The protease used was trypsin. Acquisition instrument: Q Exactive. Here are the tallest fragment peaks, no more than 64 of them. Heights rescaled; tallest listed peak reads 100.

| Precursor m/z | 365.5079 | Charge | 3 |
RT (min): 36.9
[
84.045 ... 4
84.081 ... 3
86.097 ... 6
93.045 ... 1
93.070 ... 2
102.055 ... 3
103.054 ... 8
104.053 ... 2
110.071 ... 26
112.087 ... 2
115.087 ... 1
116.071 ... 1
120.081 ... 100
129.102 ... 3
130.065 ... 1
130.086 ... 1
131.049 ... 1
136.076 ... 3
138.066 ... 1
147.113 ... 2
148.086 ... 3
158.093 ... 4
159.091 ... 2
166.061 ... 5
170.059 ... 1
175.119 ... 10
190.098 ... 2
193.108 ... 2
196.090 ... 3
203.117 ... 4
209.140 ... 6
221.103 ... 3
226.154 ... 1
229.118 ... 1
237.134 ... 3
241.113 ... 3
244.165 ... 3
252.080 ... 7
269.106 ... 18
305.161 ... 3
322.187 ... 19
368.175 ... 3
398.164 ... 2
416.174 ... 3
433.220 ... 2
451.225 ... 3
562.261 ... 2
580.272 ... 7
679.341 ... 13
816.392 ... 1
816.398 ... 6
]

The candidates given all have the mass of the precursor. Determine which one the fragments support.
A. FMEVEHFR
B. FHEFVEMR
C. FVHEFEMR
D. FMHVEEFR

Option D: FMHVEEFR. b and y ions with a match: 3 for A, 1 for B, 1 for C and 7 for D.

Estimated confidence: 0.99
Peaks accounted for: 175.119 = y1 +R; 322.187 = y2 +F; 451.225 = y3 +E; 580.272 = y4 +E; 679.341 = y5 +V; 816.398 = y6 +H; 416.174 = b3 +FMH; 158.093 = y1-NH3; 305.161 = y2-NH3; 433.220 = y3-H2O; 562.261 = y4-H2O; 398.164 = b3-H2O; 209.140 = internal HV-CO; 229.118 = internal VE; 237.134 = internal HV; 241.113 = internal MH-CO; 269.106 = internal MH; 368.175 = internal MHV; 84.045 = imm(E-H2O); 102.055 = imm(E); 104.053 = imm(M); 110.071 = imm(H); 112.087 = imm(R-NH3); 120.081 = imm(F)